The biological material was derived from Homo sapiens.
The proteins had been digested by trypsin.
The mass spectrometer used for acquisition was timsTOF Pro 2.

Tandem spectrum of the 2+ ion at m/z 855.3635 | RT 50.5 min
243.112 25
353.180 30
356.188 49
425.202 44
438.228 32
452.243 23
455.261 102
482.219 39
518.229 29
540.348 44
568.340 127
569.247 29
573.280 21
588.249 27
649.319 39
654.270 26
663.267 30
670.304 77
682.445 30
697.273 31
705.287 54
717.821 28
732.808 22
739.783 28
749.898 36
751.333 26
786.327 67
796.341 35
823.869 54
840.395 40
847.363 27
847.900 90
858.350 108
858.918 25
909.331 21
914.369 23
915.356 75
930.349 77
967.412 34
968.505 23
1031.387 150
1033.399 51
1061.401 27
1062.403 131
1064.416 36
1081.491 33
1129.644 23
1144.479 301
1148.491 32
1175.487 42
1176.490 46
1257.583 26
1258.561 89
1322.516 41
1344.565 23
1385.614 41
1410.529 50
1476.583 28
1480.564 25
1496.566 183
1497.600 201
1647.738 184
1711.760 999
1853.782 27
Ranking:
* TLSSM(+15.99)IM(+15.99)EDTSGDYK	90%
Formula: C69H112N16O30S2
Monoisotopic mass: 1708.7172 Da
Mass error: -2.8 ppm
Intensity explained: 8%
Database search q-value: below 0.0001
Measured neutral mass: 1708.712 Da
Residues the ladder does not order: T1-I6, E8-D9, D13-K15
Ion assignments:
y3: 425.20
y4: 482.22
b5-H2O: 518.23
y5: 569.25
b6: 649.32
y6: 670.30
y13-NH3++: 739.78
b7: 796.34
y8: 914.37
y9: 1061.40